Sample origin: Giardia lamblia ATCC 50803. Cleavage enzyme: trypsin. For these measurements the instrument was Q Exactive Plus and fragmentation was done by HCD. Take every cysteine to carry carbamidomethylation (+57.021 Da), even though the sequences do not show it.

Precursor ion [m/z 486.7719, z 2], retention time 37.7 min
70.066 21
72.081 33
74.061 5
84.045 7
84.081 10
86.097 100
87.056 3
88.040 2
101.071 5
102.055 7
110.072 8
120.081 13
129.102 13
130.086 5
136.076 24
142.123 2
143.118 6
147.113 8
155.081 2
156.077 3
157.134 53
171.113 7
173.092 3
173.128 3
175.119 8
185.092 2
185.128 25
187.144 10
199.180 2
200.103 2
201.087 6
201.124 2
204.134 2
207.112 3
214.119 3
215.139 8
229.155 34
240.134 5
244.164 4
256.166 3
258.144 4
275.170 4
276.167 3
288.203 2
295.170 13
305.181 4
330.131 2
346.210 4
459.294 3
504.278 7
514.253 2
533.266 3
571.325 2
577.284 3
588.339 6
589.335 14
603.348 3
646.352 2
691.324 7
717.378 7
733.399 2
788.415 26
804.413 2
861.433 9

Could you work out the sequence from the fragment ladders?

Precursor neutral mass is 971.529 Da (m/z 486.7719, charge state 2+).

The y ladder begins at 19.018 (water plus a proton) and is read from the C-terminus:
y1 147.113: +128.095 = K
y2 275.170: +128.057 = Q
y3 346.210: +71.040 = A
y4 459.294: +113.084 = L/I
y5 588.339: +129.045 = E
y6 717.378: +129.039 = E
y7 788.415: +71.037 = A
Last y -> MH+ (whole peptide): 184.12 = a mass that would fit A + L/I

From the N-terminus, the b series, with one proton (1.007) as its origin:
b2 185.128: +184.121 = a mass that would fit A + L/I
b3 256.166: +71.038 = A
b5 514.253: +258.087 = possibly E + E

So far the sequence reads {184.121}AEELAQK, with masses in place of the unread parts. Read L as L or I.

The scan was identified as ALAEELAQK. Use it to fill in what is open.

AL accounts for the 184.121 gap (calc. 184.121).
Peptide mass: 971.529 Da (calculated).

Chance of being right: 99%
Fragment matches:
m/z 86.097: Imm-L/I
m/z 157.134: a2
m/z 788.415: y7
m/z 185.128: b2
m/z 129.102: y1-18
m/z 84.081: Imm-K-17
m/z 147.113: y1
m/z 717.378: y6
m/z 102.055: Imm-E
m/z 84.045: Imm-E-18
m/z 201.087: internal-AE
m/z 588.339: y5
m/z 101.071: Imm-Q
m/z 130.086: y1-17
m/z 275.170: y2
m/z 258.144: y2-17
m/z 346.210: y3
m/z 256.166: b3
m/z 173.092: internal-AE-28
m/z 459.294: y4
m/z 330.131: internal-AEE
m/z 514.253: b5
m/z 200.103: internal-AQ